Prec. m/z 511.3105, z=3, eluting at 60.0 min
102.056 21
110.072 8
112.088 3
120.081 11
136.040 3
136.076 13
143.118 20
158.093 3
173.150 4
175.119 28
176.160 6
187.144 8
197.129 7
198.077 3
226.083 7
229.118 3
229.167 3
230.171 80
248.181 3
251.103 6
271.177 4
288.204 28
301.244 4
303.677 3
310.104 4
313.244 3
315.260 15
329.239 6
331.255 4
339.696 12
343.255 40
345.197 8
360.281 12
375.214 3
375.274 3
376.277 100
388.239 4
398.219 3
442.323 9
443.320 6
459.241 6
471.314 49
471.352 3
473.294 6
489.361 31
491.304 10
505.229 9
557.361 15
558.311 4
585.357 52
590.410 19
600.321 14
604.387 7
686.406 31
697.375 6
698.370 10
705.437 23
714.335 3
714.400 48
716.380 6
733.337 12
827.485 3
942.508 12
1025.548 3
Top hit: [TMT6plex]-LQNELDTLK[TMT6plex]
Reliability: secure
Runners-up: none
Chemical formula: C62[13C]8H120N14[15N]2O21
Theoretical neutral mass: 1530.9023 Da
Error: +4.8 ppm
Explained intensity: 63%
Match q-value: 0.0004
Species: Mus musculus
Precursor neutral mass: 1530.910 Da
Order not shown by the fragments: none
Annotation: 102.06 E immonium; 229.12 LD internal; 230.17 cleaved tag; 315.26 a1; 343.26 b1; 376.28 y1; 443.32 a2; 471.31 b2; 471.35 y2-H2O; 489.36 y2; 557.36 a3; 585.36 b3; 590.41 y3; 686.41 a4; 697.38 b4-NH3; 705.44 y4; 714.40 b4; 827.49 b5; 942.51 b6; 1025.55 b7-H2O

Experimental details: The origin of the sample is Mus musculus. Recorded for this sample: material: skeletal muscle. Digest: trypsin. Tandem mass spectra were obtained on Q Exactive HF.